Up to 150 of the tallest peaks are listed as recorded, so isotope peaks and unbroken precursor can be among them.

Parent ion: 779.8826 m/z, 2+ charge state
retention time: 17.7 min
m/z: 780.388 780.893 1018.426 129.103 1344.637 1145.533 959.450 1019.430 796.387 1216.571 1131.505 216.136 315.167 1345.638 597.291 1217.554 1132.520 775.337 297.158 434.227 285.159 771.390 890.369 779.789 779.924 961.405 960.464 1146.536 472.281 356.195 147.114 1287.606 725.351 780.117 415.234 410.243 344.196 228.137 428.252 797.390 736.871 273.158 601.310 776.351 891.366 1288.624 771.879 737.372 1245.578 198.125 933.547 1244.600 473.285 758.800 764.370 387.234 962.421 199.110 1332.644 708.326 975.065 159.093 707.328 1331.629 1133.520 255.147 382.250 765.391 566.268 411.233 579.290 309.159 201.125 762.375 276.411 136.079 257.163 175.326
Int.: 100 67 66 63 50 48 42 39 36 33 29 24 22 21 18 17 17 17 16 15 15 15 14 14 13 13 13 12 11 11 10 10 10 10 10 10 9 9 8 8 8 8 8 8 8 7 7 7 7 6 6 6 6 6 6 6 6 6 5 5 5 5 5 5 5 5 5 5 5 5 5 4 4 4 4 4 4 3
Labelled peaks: 1018.426 y11, 1019.430 y11 isotope, 1131.505 y12, 315.167 b3, 775.337 y8, 297.158 b3-18, 890.369 y9, 961.405 y10, 410.243 b4-18, 228.137 b2, 428.252 b4, 891.366 y9 isotope, 1244.600 y13, 1332.644 y14 isotope, 1331.629 y14, 566.268 y12^2+, 411.233 b4-17
Top hit: LNSLLGADGNEEGGRG
Match confidence: 90%
Alternatives: none
Molecular formula: C62H103N21O26
Intensity explained: 23%
Bond coverage: 7 of 15
Protein: HotDog domain protein (DEACI_2640, A0A8S0WZJ6)
Protein positions: 142-157
Species: Acididesulfobacillus acetoxydans
Neutral mass: 1557.751 Da

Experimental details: Source organism: Acididesulfobacillus acetoxydans. For digestion, trypsin was used. Fragment spectra were generated by HCD and measured on Orbitrap Exploris 480.